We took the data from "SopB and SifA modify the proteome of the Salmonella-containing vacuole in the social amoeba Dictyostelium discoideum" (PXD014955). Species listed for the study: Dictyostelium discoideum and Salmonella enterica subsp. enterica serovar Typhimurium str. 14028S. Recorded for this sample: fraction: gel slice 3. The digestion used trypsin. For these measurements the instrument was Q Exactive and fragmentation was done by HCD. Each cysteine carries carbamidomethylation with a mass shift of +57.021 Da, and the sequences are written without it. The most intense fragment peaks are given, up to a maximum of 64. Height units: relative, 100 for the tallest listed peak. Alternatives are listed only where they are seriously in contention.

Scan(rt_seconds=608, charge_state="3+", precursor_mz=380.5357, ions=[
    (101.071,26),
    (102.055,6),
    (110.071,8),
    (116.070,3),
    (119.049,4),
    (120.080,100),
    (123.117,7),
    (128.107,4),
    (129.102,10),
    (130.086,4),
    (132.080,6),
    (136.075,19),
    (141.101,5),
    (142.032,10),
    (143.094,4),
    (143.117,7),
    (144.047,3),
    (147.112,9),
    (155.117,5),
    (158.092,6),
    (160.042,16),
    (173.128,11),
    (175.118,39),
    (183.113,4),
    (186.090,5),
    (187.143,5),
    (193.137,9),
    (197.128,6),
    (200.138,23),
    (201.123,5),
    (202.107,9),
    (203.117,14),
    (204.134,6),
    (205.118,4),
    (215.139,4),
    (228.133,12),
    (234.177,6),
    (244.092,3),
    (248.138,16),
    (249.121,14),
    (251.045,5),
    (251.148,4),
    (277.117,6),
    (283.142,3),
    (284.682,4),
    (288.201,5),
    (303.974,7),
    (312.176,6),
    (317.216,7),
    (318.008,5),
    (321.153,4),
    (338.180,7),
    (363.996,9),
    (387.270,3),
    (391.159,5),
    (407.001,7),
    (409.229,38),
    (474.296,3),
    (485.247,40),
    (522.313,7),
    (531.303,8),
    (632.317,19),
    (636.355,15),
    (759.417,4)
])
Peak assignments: E immonium at 102.055, H immonium at 110.071, F immonium at 120.080, y1-NH3 at 158.092, y1 at 175.118, y3++ at 205.118, a2 at 249.121, b2 at 277.117, y2 at 312.176, b3 at 391.159, y3 at 409.229, y4 at 522.313, y5 at 636.355
Peptide matches:
- FENLNLPHR	confident
Molecular formula: C51H78N16O14
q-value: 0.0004
Residues whose order the peaks leave open: F1-E2